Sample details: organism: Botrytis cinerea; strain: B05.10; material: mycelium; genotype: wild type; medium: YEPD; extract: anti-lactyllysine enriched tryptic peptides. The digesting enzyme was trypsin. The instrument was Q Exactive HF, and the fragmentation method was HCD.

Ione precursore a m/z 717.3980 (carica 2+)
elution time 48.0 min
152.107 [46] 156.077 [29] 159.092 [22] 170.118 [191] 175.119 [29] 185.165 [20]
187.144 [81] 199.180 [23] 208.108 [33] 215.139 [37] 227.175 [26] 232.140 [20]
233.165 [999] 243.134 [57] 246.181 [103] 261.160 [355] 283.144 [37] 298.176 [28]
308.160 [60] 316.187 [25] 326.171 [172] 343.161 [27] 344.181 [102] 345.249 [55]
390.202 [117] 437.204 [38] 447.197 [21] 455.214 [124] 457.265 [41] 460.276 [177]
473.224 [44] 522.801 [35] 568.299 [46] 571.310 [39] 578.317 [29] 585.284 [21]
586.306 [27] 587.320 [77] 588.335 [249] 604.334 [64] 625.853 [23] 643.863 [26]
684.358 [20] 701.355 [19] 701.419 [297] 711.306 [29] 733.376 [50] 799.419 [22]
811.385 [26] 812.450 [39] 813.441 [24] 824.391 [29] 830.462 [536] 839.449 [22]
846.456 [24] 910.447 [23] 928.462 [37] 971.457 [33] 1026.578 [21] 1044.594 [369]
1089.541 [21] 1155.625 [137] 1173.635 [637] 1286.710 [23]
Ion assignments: 215.139: int(IE-28); 233.165: a2; 243.134: int(IE); 246.181: y2; 261.160: b2; 316.187: int(EK[+86.0368]-28); 326.171: int(EK[+86.0368]-18); 343.161: int(QDV); 344.181: int(EK[+86.0368]); 345.249: y3; 390.202: b3; 455.214: int(EK[+86.0368]E-18); 457.265: int(IEK[+86.0368]); 460.276: y4; 473.224: int(EK[+86.0368]E); 522.801: y8^2; 571.310: y5-17; 578.317: y9-18^2; 586.306: int(IEK[+86.0368]E); 587.320: y9^2; 588.335: y5; 604.334: b4; 643.863: y10^2; 701.419: y6; 733.376: b5; 812.450: y7-18; 813.441: y7-17; 830.462: y7; 846.456: b6; 1026.578: y8-18; 1044.594: y8; 1089.541: b8; 1155.625: y9-18; 1173.635: y9; 1286.710: y10
First choice: FIEK[+86.0368]EIQDVVK, probability 0.90
Explained intensity: 83%
Bonds covered: 9 of 10
Observed mass: 1432.781 Da
Residues whose order the peaks leave open: V10-K11